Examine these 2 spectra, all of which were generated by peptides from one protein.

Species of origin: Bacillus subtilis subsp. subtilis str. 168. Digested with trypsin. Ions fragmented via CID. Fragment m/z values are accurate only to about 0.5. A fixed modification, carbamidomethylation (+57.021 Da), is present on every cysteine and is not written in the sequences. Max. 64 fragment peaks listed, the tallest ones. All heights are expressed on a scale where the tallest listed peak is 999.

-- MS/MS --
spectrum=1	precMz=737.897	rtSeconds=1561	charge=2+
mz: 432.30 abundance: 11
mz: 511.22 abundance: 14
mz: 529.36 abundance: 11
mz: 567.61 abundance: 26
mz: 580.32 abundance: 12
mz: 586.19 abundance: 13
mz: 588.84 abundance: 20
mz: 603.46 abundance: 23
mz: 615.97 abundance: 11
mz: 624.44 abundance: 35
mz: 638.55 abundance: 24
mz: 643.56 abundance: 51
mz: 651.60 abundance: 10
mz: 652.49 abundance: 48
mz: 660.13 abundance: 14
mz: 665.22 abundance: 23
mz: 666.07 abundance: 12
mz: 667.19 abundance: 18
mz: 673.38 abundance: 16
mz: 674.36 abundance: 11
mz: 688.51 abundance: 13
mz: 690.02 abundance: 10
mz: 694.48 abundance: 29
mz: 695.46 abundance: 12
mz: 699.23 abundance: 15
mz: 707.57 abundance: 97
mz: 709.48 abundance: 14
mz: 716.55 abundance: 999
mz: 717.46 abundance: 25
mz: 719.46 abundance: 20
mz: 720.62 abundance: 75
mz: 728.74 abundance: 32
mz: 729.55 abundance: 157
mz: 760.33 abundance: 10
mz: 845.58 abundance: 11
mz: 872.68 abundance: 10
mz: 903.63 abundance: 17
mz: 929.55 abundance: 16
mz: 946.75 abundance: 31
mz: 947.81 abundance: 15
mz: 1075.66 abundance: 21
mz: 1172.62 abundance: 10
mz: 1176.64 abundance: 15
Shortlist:
  VGAATETELK[Carbamyl]ERK (0.90)
Matched peaks: 603.46 [y4] | 716.55 [y5] | 946.75 [y7] | 1075.66 [y8] | 588.84 [y9(2+)] | 624.44 [y10(2+)] | 717.46 [y5 13C] | 947.81 [y7 13C]

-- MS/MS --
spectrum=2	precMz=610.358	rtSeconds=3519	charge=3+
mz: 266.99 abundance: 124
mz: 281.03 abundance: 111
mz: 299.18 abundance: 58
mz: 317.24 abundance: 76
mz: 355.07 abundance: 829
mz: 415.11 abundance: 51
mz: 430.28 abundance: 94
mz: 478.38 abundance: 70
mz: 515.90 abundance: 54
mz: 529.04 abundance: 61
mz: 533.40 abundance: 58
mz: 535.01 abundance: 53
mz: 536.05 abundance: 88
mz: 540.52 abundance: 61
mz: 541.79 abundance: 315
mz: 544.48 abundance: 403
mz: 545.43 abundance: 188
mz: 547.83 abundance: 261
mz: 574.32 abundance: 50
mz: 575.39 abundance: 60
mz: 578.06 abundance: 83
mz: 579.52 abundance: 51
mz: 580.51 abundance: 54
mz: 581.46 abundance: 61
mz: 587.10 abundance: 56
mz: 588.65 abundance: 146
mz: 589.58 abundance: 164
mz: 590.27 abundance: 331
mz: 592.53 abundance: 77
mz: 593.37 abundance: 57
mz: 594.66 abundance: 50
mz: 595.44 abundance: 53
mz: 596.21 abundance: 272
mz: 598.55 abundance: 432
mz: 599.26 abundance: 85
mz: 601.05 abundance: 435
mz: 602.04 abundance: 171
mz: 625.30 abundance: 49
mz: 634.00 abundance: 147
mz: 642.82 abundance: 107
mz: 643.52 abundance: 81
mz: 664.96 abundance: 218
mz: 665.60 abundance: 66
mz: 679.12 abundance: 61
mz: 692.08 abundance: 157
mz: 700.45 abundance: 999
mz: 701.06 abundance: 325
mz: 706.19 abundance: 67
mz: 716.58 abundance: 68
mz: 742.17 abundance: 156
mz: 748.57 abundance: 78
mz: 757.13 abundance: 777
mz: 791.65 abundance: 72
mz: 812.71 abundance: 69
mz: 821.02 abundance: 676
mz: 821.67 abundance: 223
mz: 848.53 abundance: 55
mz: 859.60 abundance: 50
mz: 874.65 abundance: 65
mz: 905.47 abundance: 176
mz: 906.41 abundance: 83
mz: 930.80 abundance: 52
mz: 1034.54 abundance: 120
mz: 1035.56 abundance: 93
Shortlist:
  STQIAQLGRASK[Carbamyl]VVVTK (0.90)
Matched peaks: 716.58 [y6] | 874.65 [y8] | 515.90 [y9(2+)] | 544.48 [y10(2+)] | 601.05 [y11(2+)] | 664.96 [y12(2+)] | 700.45 [y13(2+)] | 757.13 [y14(2+)] | 821.02 [y15(2+)] | 547.83 [y15(3+)] | 317.24 [b3] | 430.28 [b4] | 478.38 [b9(2+)] | 642.82 [b12(2+)] | 742.17 [b14(2+)] | 791.65 [b15(2+)] | 299.18 [b3-H2O] | 634.00 [b12-H2O(2+)]

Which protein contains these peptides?
Chaperonin GroEL (groEL, P28598).

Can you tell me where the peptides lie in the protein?
STQIAQLGRASKVVVTK (309-325), VGAATETELKERK (379-391).

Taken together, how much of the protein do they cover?
6% (30 of 544 residues).